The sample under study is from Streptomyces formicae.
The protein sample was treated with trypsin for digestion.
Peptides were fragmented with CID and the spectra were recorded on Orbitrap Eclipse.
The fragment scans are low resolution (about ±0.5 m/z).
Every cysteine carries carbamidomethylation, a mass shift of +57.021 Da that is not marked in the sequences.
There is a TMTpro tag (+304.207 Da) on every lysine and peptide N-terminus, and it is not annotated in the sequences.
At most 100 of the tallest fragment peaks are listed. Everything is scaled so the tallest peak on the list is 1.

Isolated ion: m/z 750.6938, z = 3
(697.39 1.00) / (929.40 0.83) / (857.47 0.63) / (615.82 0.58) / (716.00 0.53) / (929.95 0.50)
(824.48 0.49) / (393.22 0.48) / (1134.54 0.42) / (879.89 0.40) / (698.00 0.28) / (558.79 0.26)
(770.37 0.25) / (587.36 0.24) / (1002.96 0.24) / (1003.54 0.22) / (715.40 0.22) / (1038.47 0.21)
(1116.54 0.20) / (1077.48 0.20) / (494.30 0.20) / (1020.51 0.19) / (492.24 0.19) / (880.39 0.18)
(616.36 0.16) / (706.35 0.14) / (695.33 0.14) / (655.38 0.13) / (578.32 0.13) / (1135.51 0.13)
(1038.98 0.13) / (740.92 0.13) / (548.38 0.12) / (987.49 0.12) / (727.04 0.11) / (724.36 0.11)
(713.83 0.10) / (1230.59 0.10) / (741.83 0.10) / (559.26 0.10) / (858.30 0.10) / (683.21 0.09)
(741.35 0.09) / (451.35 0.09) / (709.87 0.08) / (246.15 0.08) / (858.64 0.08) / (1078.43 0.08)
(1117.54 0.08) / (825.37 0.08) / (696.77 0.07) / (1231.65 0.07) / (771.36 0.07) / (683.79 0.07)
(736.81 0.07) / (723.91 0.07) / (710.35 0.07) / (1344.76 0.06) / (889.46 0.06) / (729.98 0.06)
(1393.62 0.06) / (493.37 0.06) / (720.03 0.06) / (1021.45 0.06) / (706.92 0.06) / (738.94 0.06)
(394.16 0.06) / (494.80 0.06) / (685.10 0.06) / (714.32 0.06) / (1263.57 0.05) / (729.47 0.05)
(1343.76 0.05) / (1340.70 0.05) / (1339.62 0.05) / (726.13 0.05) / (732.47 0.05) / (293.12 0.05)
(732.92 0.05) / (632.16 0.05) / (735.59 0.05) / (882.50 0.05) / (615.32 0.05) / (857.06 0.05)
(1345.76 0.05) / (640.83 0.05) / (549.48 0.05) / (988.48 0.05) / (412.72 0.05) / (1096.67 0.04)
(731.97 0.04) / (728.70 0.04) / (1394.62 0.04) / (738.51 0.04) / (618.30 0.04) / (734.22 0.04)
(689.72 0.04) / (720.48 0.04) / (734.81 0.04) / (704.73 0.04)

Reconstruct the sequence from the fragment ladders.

Neutral precursor mass: 2249.060 Da, from m/z 750.6938 at charge 3+.

y ladder from the C-terminus, baseline water + proton = 19.018:
y2 246.15: +227.13 = possibly A + R, or L/I + N, or Q + V
y3 393.22: +147.07 = F
y4 492.24: +99.02 = V
y5 655.38: +163.14 = Y
y6 770.37: +114.99 = D
y7 857.47: +87.10 = S
y8 1020.51: +163.04 = Y
y9 1077.48: +56.97 = G
y10 1134.54: +57.06 = G
y11 1263.57: +129.03 = E
Delta mass, final y ion to intact peptide (MH+): 986.50 = an unread stretch

b series, read from the N-terminus, beginning at a proton (1.007):
b ion 548.38: +547.37 = possibly D + Q, or E + N, or G + W, or R + S, after taking off the terminal +304.21
b ion 695.33: +146.95 = F
b ion 824.48: +129.15 = E
b ion 987.49: +163.01 = Y
b ion 1116.54: +129.05 = E
b ion 1230.59: +114.05 = possibly N, or G + G
b ion 1393.62: +163.03 = Y

Together the steps give [547.37]FEYEGGYSDYVF[227.13], with each open stretch written as its mass.

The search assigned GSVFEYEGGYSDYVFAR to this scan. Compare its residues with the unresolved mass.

547.37 Da is (+304.21)-GSV, whose residues add up to 547.329.
227.13 Da is AR, whose residues add up to 227.138.
The peptide's calculated mass is 2249.060 Da.

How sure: secure
Annotated peaks: 246.15 = y_2, 393.22 = y_3, 492.24 = y_4, 655.38 = y_5, 770.37 = y_6, 857.47 = y_7, 1020.51 = y_8, 1077.48 = y_9, 1134.54 = y_10, 1263.57 = y_11, 713.83 = y_12++, 548.38 = b_3, 695.33 = b_4, 824.48 = b_5, 987.49 = b_6, 1116.54 = b_7, 587.36 = b_8++, 1230.59 = b_9, 615.82 = b_9++, 1393.62 = b_10, 697.39 = b_10++, 740.92 = b_11++, 879.89 = b_13++, 929.40 = b_14++, 1002.96 = b_15++, 1038.47 = b_16++, 578.32 = b_8-H2O++, 558.79 = y_10-H2O++ or b_7++, 394.16 = y_3 M+1, 493.37 = y_4 M+1, 549.48 = b_3 M+1, 771.36 = y_6 M+1, 825.37 = b_5 M+1, 858.30 = y_7 M+1, 988.48 = b_6 M+1, 1021.45 = y_8 M+1, 1078.43 = y_9 M+1, 1135.51 = y_10 M+1, 1231.65 = b_9 M+1, 1394.62 = b_10 M+1